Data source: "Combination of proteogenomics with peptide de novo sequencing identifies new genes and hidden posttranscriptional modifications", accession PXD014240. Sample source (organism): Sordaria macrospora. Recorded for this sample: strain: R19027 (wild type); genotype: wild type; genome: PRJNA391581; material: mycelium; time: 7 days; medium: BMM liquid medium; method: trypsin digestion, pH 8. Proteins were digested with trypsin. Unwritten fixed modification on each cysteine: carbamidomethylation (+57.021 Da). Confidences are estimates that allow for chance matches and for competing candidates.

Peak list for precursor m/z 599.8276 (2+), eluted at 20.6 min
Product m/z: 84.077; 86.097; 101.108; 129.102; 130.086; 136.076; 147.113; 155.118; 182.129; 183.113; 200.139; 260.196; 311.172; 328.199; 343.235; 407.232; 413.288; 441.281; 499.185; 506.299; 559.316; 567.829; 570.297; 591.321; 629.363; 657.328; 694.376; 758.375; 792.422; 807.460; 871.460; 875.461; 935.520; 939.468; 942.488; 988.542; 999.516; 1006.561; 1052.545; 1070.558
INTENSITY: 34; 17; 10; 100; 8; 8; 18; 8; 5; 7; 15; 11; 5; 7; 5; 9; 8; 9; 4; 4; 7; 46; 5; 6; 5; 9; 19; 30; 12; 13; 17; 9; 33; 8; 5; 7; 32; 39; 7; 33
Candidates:
- KAGAITSYM(ox)IK 0.99
Mods: oxidation on M9 | Molecular formula: C53H91N13O16S | Monoisotopic mass: 1197.6427 Da | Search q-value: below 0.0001 | From protein: Protein disulfide-isomerase (SMACR_00384, A0A8S8ZR77) | Taxon: Sordaria macrospora | Neutral mass: 1197.641 Da
Peaks accounted for: 129.102 = y1-H2O, 567.829 = parent-CH4SO++, 1006.561 = y10-CH4SO, 1070.558 = y10, 935.520 = y9-CH4SO, 999.516 = y9, 758.375 = y6, 694.376 = y6-CH4SO, 147.113 = y1, 871.460 = y7, 86.097 = Imm-L/I, 200.139 = b2, 807.460 = y7-CH4SO, 792.422 = b8, 260.196 = y2, 101.108 = a1, 875.461 = b9-CH4SO, 657.328 = y5, 407.232 = y3, 441.281 = b5, 939.468 = b9, 130.086 = y1-NH3, 413.288 = a5, 136.076 = Imm-Y, 183.113 = b2-NH3, 328.199 = b4, 988.542 = b10-CH4SO, 1052.545 = b10, 591.321 = parent-NH3++, 629.363 = b7, 570.297 = y4, 311.172 = b4-NH3, 182.129 = b2-H2O, 343.235 = y3-CH4SO, 942.488 = y8, 499.185 = internal TSYM(ox), 506.299 = y4-CH4SO